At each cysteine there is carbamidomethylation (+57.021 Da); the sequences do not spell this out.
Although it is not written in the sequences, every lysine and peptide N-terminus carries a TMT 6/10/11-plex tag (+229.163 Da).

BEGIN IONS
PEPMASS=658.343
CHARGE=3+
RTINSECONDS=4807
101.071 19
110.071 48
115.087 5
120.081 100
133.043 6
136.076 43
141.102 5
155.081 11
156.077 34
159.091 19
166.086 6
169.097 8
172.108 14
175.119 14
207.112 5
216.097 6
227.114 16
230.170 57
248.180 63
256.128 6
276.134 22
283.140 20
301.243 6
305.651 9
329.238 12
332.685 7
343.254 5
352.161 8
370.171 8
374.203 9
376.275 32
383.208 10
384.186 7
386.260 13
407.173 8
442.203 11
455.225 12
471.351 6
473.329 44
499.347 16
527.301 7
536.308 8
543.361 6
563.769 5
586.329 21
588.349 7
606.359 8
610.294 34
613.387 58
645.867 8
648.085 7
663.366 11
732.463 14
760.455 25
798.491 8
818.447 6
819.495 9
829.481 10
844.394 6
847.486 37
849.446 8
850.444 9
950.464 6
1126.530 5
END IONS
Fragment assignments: 156.077 -> y1; 227.114 -> y2; 442.203 -> y4; 610.294 -> y6; 305.651 -> y6^2+; 844.394 -> y8; 1126.530 -> y11; 563.769 -> y11^2+; 329.238 -> b1; 386.260 -> b2; 499.347 -> b3; 613.387 -> b4; 760.455 -> b5; 847.486 -> b6; 829.481 -> b6-18; 301.243 -> a1; 471.351 -> a3; 732.463 -> a5; 819.495 -> a6; 141.102 -> internal PA-28; 155.081 -> internal PG; 169.097 -> internal PA; 216.097 -> internal QS; 256.128 -> internal PAS; 283.140 -> internal PGQ; 370.171 -> internal SPGQ; 384.186 -> internal PASQ; 455.225 -> internal PASQA; 101.071 -> imm. Q; 110.071 -> imm. H; 120.081 -> imm. F; 230.170 -> whole tag
Putative peptide: VGLNFSPGQSFPASQAH
Posterior probability: 0.99
Theoretical neutral mass: 1972.0006 Da | Share of listed intensity explained: 59% | Bonds covered: 11 of 16 | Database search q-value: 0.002 | Species: Bos taurus | Measured neutral mass: 1972.007 Da | Order not shown by the fragments: P7-Q9, S10-F11, P12-A13, S14-Q15

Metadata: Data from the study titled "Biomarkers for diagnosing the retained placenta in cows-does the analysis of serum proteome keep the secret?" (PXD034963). The sample originates from Bos taurus. Enzymatic digestion was performed using trypsin. Note that the instrument was Q Exactive.